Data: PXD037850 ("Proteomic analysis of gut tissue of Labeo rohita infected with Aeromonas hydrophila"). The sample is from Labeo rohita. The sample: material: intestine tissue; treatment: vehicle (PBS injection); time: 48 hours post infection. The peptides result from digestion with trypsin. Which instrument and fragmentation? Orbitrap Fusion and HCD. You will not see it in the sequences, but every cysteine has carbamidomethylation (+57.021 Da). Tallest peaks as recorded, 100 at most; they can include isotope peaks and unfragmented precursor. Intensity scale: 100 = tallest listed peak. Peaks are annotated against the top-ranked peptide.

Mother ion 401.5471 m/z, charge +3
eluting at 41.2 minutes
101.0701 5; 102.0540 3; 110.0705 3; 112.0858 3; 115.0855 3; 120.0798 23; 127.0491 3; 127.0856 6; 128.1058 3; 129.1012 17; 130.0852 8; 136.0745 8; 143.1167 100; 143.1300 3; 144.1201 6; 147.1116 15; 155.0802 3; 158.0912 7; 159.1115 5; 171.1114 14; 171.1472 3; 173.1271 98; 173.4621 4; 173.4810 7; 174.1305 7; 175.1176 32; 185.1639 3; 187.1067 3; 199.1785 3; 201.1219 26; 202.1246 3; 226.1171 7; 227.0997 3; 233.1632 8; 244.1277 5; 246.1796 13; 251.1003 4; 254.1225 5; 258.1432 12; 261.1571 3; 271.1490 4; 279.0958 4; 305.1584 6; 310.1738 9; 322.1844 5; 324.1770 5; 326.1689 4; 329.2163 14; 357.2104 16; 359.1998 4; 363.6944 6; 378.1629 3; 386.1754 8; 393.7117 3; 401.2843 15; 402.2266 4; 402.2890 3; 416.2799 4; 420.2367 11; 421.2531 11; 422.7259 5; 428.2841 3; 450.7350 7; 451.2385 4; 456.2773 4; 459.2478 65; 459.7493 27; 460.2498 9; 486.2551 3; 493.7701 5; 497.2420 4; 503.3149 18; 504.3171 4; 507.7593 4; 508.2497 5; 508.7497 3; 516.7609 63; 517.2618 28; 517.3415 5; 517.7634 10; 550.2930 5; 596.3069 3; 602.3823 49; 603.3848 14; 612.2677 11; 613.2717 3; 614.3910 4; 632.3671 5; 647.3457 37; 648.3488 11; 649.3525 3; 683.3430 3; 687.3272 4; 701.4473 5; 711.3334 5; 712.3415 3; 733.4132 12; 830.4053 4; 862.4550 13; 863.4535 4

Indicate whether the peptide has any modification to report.
Modifications to report: none.

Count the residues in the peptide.
10 residues in total.

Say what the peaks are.
143.1167	a2
459.2478	y7^2
516.7609	y8^2
647.3457	y5
175.1176	y1
517.2618	y8^2 iso1
459.7493	y7^2 iso1
120.0798	F immonium
171.1114	b2
258.1432	a3
648.3488	y5 iso1
421.2531	y3
517.7634	y8^2 iso2
460.2498	y7^2 iso2
386.1754	int(DNR)
450.7350	y7-NH3^2
158.0912	y1-NH3
144.1201	a2 iso1
305.1584	y2-NH3
550.2930	y4
322.1844	y2
324.1770	y5^2
508.2497	y8-NH3^2
326.1689	int(PEV)
451.2385	y7-NH3^2 iso1
271.1490	int(NR)
507.7593	y8-H2O^2
497.2420	int(NRPE)
508.7497	y8-NH3^2 iso1
393.7117	y6-NH3^2
112.0858	R-NH3 immonium
649.3525	y5 iso2
102.0540	E immonium
227.0997	int(PE)

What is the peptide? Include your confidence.
GLDNRPEVFR 0.99
Likely interfering peptide: VAGIETDLTKR (3+, m/z 401.56): y4 517.3415, y5 632.3671, y6 733.4132, y7 862.4550